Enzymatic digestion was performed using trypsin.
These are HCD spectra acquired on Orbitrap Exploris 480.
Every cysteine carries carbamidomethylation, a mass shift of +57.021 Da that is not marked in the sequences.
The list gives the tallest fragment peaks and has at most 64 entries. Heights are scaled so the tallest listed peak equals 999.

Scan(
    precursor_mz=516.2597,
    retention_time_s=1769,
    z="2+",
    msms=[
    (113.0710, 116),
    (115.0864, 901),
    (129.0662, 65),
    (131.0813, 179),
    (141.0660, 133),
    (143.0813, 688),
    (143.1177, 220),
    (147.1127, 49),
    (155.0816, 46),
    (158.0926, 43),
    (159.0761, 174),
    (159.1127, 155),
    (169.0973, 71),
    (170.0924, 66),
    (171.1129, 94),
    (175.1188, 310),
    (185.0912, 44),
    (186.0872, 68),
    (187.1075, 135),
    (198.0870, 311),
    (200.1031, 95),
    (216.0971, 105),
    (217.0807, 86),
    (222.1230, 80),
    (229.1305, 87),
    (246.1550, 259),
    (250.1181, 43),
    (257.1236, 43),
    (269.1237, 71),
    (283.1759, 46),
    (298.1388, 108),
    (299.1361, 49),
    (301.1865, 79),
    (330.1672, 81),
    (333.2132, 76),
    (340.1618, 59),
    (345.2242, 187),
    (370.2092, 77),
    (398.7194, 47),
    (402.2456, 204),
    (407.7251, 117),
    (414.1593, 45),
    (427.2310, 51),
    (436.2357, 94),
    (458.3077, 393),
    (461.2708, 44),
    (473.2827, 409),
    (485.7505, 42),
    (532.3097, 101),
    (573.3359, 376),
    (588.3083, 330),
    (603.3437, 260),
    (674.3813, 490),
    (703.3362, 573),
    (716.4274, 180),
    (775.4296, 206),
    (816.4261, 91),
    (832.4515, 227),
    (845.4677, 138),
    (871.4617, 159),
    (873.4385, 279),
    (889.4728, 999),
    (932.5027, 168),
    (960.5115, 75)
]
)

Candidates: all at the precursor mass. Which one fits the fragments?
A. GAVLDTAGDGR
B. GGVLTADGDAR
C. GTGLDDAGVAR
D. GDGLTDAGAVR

C.

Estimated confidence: near certain
Ions assigned: 131.0813 a2, 141.0660 b2-H2O, 158.0926 y1-NH3, 159.0761 b2, 175.1188 y1, 198.0870 b3-H2O, 216.0971 b3, 229.1305 y2-NH3, 246.1550 y2, 345.2242 y3, 402.2456 y4, 473.2827 y5, 588.3083 y6, 703.3362 y7, 816.4261 y8, 873.4385 y9
Probably mixed in: VSELAAQSVK [z=2] - 147.1127 y1, 187.1075 b2, 333.2132 y3, 461.2708 y4, 532.3097 y5, 603.3437 y6, 716.4274 y7, 845.4677 y8, 932.5027 y9